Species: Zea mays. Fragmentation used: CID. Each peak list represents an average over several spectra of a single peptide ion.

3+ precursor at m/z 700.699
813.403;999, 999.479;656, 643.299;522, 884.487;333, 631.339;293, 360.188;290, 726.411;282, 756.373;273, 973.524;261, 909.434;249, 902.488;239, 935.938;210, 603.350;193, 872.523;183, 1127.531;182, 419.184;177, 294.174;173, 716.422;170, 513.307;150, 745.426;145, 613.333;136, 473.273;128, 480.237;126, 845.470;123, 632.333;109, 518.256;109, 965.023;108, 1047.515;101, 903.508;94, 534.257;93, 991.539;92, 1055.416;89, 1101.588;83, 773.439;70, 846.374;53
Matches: {"IVM[Oxidation]IGTLTGAQWGIYDAFK": "secure, 99%"}
Mods: oxidation on M3
Chemical formula: C98H150N22O27S
Assigned peaks: 813.403 = y7, 999.479 = y8, 643.299 = y5, 884.487 = b9-18, 631.339 = b6, 360.188 = b3, 726.411 = b7-18, 756.373 = y6, 973.524 = b10, 902.488 = b9, 935.938 = y17-17(2+), 603.350 = a6, 1127.531 = y9, 419.184 = M[Oxidation]IGT internal, 294.174 = y2, 613.333 = b6-18, 473.273 = b4, 480.237 = y4, 845.470 = b8, 632.333 = b6 13C, 1101.588 = b11